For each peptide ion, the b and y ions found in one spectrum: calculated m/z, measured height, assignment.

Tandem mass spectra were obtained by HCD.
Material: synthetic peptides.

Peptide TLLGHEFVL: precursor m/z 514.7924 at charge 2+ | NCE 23
132.10 63 y1
215.14 44 b2
231.17 17 y2
328.22 4 b3
399.71 14 b7^2
407.73 4 y7^2
449.25 16 b8^2
464.27 2 y8^2
522.30 2 b5
644.34 2 y5
651.35 6 b6
701.36 14 y6
798.41 69 b7
814.45 74 y7
897.48 100 b8
927.53 2 y8

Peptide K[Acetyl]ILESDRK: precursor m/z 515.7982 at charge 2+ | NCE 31
147.11 1 y1
284.20 35 b2
303.21 13 y2
374.20 3 y6^2
397.28 8 b3
418.24 2 y3
430.75 2 y7^2
505.27 18 y4
526.32 2 b4
634.32 29 y5
728.38 1 b6
747.40 100 y6
860.48 13 y7
884.48 1 b7

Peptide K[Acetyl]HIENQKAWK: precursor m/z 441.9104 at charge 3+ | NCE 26
147.11 35 y1
275.65 5 b4^2
308.17 83 b2
332.67 24 b5^2
333.19 23 y2
387.72 22 y6^2
396.70 5 b6^2
404.23 70 y3
421.26 32 b3
452.24 33 y7^2
496.27 35 b8^2
508.78 100 y8^2
532.32 34 y4
550.30 38 b4
577.31 99 y9^2
589.31 46 b9^2
660.38 6 y5
664.34 31 b5
774.43 14 y6
792.40 22 b6
903.47 14 y7
920.49 5 b7